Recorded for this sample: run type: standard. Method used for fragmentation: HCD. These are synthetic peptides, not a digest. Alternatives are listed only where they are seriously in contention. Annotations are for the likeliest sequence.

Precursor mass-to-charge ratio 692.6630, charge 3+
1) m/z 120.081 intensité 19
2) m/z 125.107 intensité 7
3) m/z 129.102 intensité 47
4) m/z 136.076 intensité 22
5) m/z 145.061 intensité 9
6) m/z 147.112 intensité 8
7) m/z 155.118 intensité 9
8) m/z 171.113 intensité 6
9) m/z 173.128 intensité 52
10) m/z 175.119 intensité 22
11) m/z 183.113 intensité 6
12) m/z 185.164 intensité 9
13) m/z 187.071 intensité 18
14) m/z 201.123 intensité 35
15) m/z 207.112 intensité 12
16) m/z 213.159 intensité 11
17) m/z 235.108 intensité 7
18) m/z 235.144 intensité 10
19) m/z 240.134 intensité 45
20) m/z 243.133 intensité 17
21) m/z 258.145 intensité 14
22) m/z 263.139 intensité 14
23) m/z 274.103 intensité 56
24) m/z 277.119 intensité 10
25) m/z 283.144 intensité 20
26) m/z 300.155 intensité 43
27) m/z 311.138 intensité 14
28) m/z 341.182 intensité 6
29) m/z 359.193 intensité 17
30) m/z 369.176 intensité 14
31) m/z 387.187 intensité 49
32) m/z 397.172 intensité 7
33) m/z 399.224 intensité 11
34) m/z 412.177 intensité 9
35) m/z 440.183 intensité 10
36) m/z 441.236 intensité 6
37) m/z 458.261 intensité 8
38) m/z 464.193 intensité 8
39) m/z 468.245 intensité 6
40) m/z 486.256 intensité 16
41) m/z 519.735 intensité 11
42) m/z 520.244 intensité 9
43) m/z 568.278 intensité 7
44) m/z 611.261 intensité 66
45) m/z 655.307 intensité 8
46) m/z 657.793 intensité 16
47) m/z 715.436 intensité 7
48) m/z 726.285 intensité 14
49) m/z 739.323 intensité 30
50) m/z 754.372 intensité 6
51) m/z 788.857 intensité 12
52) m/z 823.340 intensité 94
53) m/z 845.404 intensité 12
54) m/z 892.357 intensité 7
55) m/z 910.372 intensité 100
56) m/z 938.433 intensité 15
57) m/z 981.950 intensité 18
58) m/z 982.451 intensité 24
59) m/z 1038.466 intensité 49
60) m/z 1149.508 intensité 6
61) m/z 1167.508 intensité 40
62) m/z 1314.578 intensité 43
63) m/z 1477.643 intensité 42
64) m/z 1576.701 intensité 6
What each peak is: y(1) +R (175.119), y(3) +C(+57.02)E (464.193), y(4) +F (611.261), y(5) +D (726.285), y(6) +P (823.340), y(6)(2+) (412.177), y(7) +S (910.372), y(8) +K (1038.466), y(8)(2+) (519.735), y(9) +E (1167.508), y(10) +F (1314.578), y(10)(2+) (657.793), y(11) +Y (1477.643), y(11)(2+) (739.323), y(12) +V (1576.701), y(12)(2+) (788.857), y(13)(2+) +L (845.404), y(15)(2+) +GE (938.433), y(16)(2+) +S (981.950), b(2) +LS (201.123), b(3) +G (258.145), b(4) +E (387.187), y(7)-H2O (892.357), y(9)-H2O (1149.508), b(2)-H2O (183.113), b(3)-H2O (240.134), b(4)-H2O (369.176), a(2) (173.128), a(4) (359.193), SG internal (145.061), LV-CO internal (185.164), GE internal (187.071), LV internal (213.159), VY-CO internal (235.144), EL internal (243.133), VY internal (263.139), SGE internal (274.103), FE internal (277.119), YF-CO internal (283.144), GEL internal (300.155), YF internal (311.138), GELV internal (399.224), YFE internal (440.183), YFEK internal (568.278), imm. F (120.081), imm. Y (136.076), y(16)(2+) iso1 (982.451)
Peptide call: LSGELVYFEKSPDFC(+57.02)ER (confidence 0.99)
Modified residues: carbamidomethylation on C15
Molecular formula: C93H138N22O30S
Theoretical neutral mass: 2074.9670 Da
Precursor error: +0.1 ppm
Bonds covered: 15 of 16
Observed mass: 2074.967 Da
Order not shown by the fragments: C15-E16